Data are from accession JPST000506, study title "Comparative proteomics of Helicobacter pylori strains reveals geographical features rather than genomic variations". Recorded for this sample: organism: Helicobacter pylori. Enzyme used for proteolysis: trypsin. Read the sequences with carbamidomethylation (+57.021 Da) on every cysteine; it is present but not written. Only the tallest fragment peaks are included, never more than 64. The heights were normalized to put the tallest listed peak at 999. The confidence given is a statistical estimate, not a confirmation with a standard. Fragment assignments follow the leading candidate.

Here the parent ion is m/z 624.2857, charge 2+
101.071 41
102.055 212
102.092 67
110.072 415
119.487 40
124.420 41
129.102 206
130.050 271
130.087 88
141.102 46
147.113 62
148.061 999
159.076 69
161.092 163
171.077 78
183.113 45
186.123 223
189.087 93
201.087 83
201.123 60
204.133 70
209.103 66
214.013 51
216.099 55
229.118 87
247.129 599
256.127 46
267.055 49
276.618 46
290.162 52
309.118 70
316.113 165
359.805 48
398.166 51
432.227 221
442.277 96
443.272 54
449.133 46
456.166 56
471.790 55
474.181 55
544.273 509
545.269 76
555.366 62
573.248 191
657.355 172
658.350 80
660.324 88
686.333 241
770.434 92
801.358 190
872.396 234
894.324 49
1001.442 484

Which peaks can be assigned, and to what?
148.061 y1
247.129 y2
474.181 b4
573.248 b5
686.333 b6
801.358 b7
872.396 b8
1001.442 b9
130.050 y1-18
229.118 y2-18
456.166 b4-18
201.087 int AE
316.113 int DAE
102.055 immonium E

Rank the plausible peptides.
KDDDVIDAEVE (confidence 99%)

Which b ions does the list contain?
b4, b5, b6, b7, b8 and b9.

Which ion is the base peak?
The peak at m/z 148.061 belongs to y1, i.e. the last residue (E), charge 1+.

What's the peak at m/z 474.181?
It is b4 at m/z 474.181: the first 4 residues (KDDD), charge 1+.